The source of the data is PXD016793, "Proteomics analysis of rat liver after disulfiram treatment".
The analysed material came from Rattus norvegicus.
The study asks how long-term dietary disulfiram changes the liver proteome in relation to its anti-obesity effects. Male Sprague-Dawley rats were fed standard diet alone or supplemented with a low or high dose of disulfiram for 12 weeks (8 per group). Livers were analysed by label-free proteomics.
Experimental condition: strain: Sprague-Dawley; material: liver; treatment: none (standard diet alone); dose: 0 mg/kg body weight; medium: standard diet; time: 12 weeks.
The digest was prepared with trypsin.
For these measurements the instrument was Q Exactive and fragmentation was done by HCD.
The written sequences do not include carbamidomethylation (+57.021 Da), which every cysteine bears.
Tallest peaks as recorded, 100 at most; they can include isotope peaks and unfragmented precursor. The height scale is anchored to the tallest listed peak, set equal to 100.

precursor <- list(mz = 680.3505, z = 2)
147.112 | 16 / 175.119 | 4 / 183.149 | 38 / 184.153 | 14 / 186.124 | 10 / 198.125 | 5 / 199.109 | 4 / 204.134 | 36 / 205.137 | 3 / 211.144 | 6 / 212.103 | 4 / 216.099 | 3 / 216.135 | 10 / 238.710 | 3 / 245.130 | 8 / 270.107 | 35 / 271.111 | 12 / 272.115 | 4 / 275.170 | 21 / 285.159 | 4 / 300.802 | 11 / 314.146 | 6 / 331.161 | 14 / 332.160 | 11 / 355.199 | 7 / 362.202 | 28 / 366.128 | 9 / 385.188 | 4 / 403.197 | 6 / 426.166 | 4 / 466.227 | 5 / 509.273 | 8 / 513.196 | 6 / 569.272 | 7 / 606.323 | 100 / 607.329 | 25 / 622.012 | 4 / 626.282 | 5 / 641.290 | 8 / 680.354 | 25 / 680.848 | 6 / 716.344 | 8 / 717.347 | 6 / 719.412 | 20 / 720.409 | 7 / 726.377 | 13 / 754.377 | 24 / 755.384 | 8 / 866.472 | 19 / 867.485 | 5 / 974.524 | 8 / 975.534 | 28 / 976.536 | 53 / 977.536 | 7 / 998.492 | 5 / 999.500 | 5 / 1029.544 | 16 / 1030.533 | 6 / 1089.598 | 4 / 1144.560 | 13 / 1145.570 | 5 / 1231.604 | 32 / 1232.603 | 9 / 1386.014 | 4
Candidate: KSDYFLPFSAGK 50% or KSDYFIPFSAGK 50%
The sequence fits with Ile and with Leu.
Fragment matches, assuming the first: 147.112 y1 | 183.149 int(LP-CO) | 186.124 y2-H2O | 198.125 b2-H2O | 199.109 b2-NH3 | 204.134 y2 | 205.137 y2 13C | 211.144 int(LP) | 216.099 int(SAG) | 216.135 b2 | 245.130 int(PF) | 275.170 y3 | 331.161 b3 | 332.160 int(PFS) | 362.202 y4 | 366.128 int(SDY) | 403.197 int(PFSA) | 426.166 int(DYF) | 509.273 y5 | 513.196 int(SDYF) | 606.323 y6 | 607.329 y6 13C | 641.290 b5 | 680.354 precursor++ | 719.412 y7 | 720.409 y7 13C | 726.377 a6 | 754.377 b6 | 755.384 b6 13C | 866.472 y8 | 998.492 b8 | 999.500 b8 13C | 1029.544 y9 | 1144.560 y10 | 1145.570 y10 13C | 1231.604 y11 | 1232.603 y11 13C